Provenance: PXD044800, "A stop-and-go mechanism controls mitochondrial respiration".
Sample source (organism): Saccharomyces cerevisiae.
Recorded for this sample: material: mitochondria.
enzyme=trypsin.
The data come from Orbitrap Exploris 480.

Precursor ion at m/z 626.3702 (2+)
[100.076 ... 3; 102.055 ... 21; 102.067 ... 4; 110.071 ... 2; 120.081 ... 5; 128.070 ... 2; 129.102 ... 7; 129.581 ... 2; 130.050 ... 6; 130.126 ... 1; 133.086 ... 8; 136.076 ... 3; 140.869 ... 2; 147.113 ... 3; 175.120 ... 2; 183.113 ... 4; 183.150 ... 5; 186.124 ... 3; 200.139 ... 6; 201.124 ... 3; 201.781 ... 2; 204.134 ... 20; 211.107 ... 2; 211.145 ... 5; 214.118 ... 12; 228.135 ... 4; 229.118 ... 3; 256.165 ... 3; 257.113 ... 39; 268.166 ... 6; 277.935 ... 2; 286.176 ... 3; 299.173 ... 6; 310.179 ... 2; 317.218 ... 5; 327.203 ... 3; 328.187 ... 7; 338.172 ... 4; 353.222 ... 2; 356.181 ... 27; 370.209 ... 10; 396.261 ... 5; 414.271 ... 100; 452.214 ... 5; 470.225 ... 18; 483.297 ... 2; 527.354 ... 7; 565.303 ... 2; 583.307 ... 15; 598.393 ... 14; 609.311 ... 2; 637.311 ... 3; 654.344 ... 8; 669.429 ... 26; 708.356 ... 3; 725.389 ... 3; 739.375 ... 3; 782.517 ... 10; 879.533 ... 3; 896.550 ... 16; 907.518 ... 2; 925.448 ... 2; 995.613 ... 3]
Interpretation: (fo)-VEVNLAAIPLGK (confidence 85%)
Mods: formylation on the N-terminus | Formula: C57H98N14O17 | Theoretical neutral mass: 1250.7234 Da | Precursor mass error: +1.9 ppm | Matched intensity: 87% | Cleavages seen: 11 of 11 | From protein: Cytochrome b-c1 complex subunit Rieske, mitochondrial (RIP1, P08067) | Position in protein: 94-105 | Measured neutral mass: 1250.726 Da
What each peak is:
414.271  y4
257.113  b2
356.181  b3
669.429  y7
102.055  immonium E
204.134  y2
470.225  b4
896.550  y9
583.307  b5
598.393  y6
214.118  int. VN
370.209  int. NLAA
782.517  y8
654.344  b6
527.354  y5
328.187  a3
129.102  y1-H2O
268.166  int. PLG
299.173  int. NLA
200.139  int. NL-CO
396.261  y4-H2O
317.218  y3
211.145  int. IP
183.150  int. IP-CO
452.214  b4-H2O
228.135  int. NL
338.172  b3-H2O
256.165  int. LAA
100.076  a1
229.118  a2
327.203  int. VNL
147.113  y1
879.533  y9-NH3
995.613  y10
186.124  y2-H2O
708.356  b7-NH3
637.311  b6-NH3
725.389  b7
565.303  b5-H2O
128.070  b1